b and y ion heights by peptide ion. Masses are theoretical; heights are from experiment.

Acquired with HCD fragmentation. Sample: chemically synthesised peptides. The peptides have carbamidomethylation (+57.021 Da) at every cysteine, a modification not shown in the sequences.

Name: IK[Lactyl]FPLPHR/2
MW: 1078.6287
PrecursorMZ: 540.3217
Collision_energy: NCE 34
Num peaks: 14
175.1190 29 y1
279.6679 1 b4(2+)
310.1874 3 y5(2+)
312.1779 2 y2
314.2074 46 b2
383.7216 2 y6(2+)
409.2306 20 y3
461.2758 7 b3
483.7796 1 y7(2+)
522.3147 5 y4
558.3286 1 b4
619.3674 100 y5
766.4359 93 y6
966.5519 13 y7

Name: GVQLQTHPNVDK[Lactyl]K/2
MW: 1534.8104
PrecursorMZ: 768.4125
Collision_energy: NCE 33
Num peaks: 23
147.1128 15 y1
157.0972 22 b2
285.1557 73 b3
347.2289 75 y2
398.2398 15 b4
462.2558 16 y3
526.2984 2 b5
561.3243 4 y4
626.3383 8 y10(2+)
627.3461 6 b6
675.3672 9 y5
690.3675 7 y11(2+)
764.4050 20 b7
772.4199 100 y6
909.4789 25 y7
975.5007 4 b9
1010.5266 32 y8
1074.5691 5 b10
1138.5851 15 y9
1189.5961 24 b11
1251.6692 21 y10
1379.7278 3 y11
1389.7122 7 b12

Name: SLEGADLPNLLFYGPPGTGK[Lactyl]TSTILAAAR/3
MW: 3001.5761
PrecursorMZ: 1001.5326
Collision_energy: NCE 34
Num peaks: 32
175.1190 14 y1
201.1234 13 b2
246.1561 6 y2
317.1932 10 y3
330.1660 3 b3
387.1874 3 b4
388.2303 12 y4
458.2245 5 b5
501.3144 11 y5
573.2515 7 b6
614.3984 6 y6
686.3356 6 b7
708.3963 19 y14(2+)
715.4461 6 y7
756.9227 100 y15(2+)
785.4334 13 y16(2+)
802.4781 21 y8
866.9650 3 y17(2+)
897.4312 8 b9
903.5258 35 y9
1010.5153 10 b10
1103.6418 9 y10
1123.5994 4 b11
1160.6633 36 y11
1261.7111 10 y12
1318.7325 15 y13
1415.7853 51 y14
1433.7311 2 b13
1512.8380 21 y15
1569.8595 20 y16
1732.9229 10 y17
1879.9912 4 y18

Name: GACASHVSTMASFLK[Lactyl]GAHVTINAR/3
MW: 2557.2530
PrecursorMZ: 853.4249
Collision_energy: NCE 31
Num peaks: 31
129.0659 4 b2
175.1190 44 y1
246.1561 18 y2
289.0965 3 b3
337.2032 2 y6(2+)
405.7327 14 y7(2+)
447.1656 3 b5
469.7620 3 y9(2+)
473.2831 7 y4
569.8200 14 y10(2+)
574.3307 48 y5
626.3621 20 y11(2+)
673.3992 60 y6
683.2930 5 b7
699.8962 19 y12(2+)
710.8210 2 b14(2+)
743.4122 12 y13(2+)
778.9308 8 y14(2+)
810.4581 36 y7
844.4510 10 y15(2+)
874.9084 2 b17(2+)
881.4952 21 y8
894.9749 6 y16(2+)
938.5167 100 y9
1100.0378 1 b21(2+)
1100.0706 12 y20(2+)
1138.6327 20 y10
1157.0593 3 b22(2+)
1251.7168 17 y11
1556.8544 1 y14
1677.7723 1 b16

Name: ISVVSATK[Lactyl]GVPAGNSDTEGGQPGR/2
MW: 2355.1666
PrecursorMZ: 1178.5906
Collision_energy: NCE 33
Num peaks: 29
175.1190 2 y1
201.1234 2 b2
300.1918 3 b3
329.1932 15 y3
399.2602 2 b4
457.2518 1 y4
486.2922 1 b5
514.2732 2 y5
557.3293 1 b6
571.2947 8 y6
658.3770 2 b7
671.8027 1 y14(2+)
700.3373 2 y7
801.3849 13 y8
858.4931 1 b8
915.5146 3 b9
916.4119 2 y9
1003.4439 4 y10
1014.5830 1 b10
1117.4868 2 y11
1174.5083 7 y12
1245.5454 3 y13
1342.5981 100 y14
1441.6666 4 y15
1498.6881 22 y16
1698.8042 5 y17
1799.8518 4 y18
1870.8889 1 y19
1957.9210 2 y20

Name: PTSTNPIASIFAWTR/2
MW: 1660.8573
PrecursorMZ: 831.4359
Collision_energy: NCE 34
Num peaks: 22
175.1190 7 y1
199.1077 11 b2
276.1666 3 y2
286.1397 4 b3
387.1874 4 b4
462.2459 2 y3
501.2303 7 b5
533.2831 6 y4
581.3244 3 y10(2+)
598.2831 2 b6
680.3515 9 y5
711.3672 1 b7
782.4043 1 b8
793.4355 6 y6
880.4676 21 y7
951.5047 30 y8
1064.5887 11 y9
1161.6415 100 y10
1275.6844 18 y11
1376.7321 8 y12
1463.7642 13 y13
1564.8118 4 y14